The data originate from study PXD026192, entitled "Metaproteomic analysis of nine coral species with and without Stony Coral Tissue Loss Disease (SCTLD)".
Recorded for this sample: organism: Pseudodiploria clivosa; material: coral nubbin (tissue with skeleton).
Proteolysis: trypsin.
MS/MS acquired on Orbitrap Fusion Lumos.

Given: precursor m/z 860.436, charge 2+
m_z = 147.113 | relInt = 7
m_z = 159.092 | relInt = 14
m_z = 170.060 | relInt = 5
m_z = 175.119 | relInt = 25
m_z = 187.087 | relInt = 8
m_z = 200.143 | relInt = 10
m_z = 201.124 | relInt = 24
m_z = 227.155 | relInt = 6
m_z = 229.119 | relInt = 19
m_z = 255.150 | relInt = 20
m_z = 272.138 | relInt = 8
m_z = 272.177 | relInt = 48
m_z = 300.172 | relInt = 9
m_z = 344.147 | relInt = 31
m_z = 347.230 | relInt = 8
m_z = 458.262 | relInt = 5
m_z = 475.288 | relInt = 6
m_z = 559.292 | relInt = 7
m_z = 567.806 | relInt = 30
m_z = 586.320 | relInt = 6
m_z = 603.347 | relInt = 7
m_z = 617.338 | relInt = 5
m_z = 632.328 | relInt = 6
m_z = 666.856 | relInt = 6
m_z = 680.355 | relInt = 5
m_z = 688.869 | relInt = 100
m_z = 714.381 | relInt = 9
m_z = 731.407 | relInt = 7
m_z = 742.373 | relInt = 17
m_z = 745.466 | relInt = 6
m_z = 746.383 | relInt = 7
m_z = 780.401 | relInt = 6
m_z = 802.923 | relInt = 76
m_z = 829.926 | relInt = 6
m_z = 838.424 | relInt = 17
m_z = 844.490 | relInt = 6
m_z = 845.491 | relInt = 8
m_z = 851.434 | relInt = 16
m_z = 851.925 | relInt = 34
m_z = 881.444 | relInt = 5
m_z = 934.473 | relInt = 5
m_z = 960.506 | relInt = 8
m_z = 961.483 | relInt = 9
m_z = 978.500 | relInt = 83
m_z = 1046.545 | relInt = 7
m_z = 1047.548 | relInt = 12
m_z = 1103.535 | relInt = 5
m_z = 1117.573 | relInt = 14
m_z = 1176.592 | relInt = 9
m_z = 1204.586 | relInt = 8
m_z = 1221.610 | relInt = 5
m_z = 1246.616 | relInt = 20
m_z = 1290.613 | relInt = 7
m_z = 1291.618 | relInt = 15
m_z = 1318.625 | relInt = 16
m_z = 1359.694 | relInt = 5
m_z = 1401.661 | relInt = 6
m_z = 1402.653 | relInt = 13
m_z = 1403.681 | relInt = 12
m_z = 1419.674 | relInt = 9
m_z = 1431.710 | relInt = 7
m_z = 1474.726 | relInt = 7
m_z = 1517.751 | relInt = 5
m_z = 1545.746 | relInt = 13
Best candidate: N(+0.98)LN(+0.98)IERPTYTNLNR
Certainty: 99%
Mods: deamidation on N1 and deamidation on N3; Formula: C73H118N22O26; Calculated mass: 1718.8588 Da; Matched intensity: 66%; Cleavages seen: 13 of 13; Order taken from the database: none
Annotation: 175.119 -> y1; 617.338 -> y5; 780.401 -> y6; 881.444 -> y7; 978.500 -> y8; 567.806 -> y9(2+); 632.328 -> y10(2+); 688.869 -> y11(2+); 746.383 -> y12(2+); 802.923 -> y13(2+); 229.119 -> b2; 344.147 -> b3; 742.373 -> b6; 1103.535 -> b9; 1204.586 -> b10; 1318.625 -> b11; 1431.710 -> b12; 1545.746 -> b13; 272.138 -> y2-NH3; 961.483 -> y8-NH3; 1117.573 -> y9-NH3; 559.292 -> y9-NH3(2+); 1246.616 -> y10-NH3; 1359.694 -> y11-NH3; 680.355 -> y11-NH3(2+); 1474.726 -> y12-NH3; 201.124 -> a2; 714.381 -> a6; 1176.592 -> a10; 851.434 -> p-H2O(2+); 851.925 -> p-NH3(2+)